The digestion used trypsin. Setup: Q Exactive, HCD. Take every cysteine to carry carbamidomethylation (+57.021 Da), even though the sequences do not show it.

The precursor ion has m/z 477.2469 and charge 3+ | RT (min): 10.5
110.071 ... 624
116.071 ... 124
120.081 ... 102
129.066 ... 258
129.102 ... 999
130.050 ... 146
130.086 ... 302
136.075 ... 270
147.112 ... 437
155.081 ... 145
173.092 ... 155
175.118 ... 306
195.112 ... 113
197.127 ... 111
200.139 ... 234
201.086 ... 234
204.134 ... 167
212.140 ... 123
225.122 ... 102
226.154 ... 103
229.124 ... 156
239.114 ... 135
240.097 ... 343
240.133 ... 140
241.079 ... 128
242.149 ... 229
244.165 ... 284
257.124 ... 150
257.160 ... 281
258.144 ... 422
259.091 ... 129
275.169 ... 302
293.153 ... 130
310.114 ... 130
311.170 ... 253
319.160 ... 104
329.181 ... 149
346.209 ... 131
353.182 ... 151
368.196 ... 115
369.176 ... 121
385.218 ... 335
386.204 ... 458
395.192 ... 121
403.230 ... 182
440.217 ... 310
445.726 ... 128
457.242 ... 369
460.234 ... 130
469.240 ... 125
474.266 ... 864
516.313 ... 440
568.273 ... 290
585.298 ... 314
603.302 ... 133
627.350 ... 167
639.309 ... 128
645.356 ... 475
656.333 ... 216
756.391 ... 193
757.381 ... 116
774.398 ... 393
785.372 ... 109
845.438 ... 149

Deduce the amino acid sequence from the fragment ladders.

For the precursor at m/z 477.2469 in charge state 3+, the neutral mass is 1428.719 Da.

y series, reading in from the C-terminus, initial value water plus a proton (19.018):
y1 147.112: +128.094 = K
y2 275.169: +128.057 = Q
y3 403.230: +128.061 = Q
y4 516.313: +113.083 = L/I
y5 645.356: +129.043 = E
y6 774.398: +129.042 = E
y7 845.438: +71.040 = A
MH+ - last y ion: 584.29 = a gap (residues unknown)

The b series is read from the N-terminus and starts from a proton (1.007):
b2 200.139: +199.132 = a mass that would fit A + K
b3 329.181: +129.042 = E
b4 457.242: +128.061 = Q
b5 585.298: +128.056 = Q
b6 656.333: +71.035 = A
b7 785.372: +129.039 = E

The steps fix [gap 199.132]EQQAEELQQK, where a mass stands for residues that they leave open. I and L are not distinguished.

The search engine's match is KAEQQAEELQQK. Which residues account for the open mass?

KA weighs 199.132, for the gap of 199.132.
The whole peptide comes to 1428.721 Da, against 1428.719 measured.

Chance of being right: 99%
Ions assigned:
  129.10 y(1)-H2O
  130.09 y(1)-NH3
  147.11 y(1)
  173.09 int. AE-CO
  200.14 b(2)
  201.09 int. AE
  229.12 b(4)(2+)
  242.15 int. LQ
  257.12 int. QQ
  257.16 y(2)-H2O
  258.14 y(2)-NH3
  259.09 int. EE
  275.17 y(2)
  293.15 b(5)(2+)
  311.17 b(3)-H2O
  329.18 b(3)
  385.22 y(3)-H2O
  386.20 y(3)-NH3
  403.23 y(3)
  440.22 b(4)-NH3
  457.24 b(4)
  516.31 y(4)
  568.27 b(5)-NH3
  585.30 b(5)
  627.35 y(5)-H2O
  639.31 b(6)-NH3
  645.36 y(5)
  656.33 b(6)
  756.39 y(6)-H2O
  757.38 a(7)
  774.40 y(6)
  785.37 b(7)
  845.44 y(7)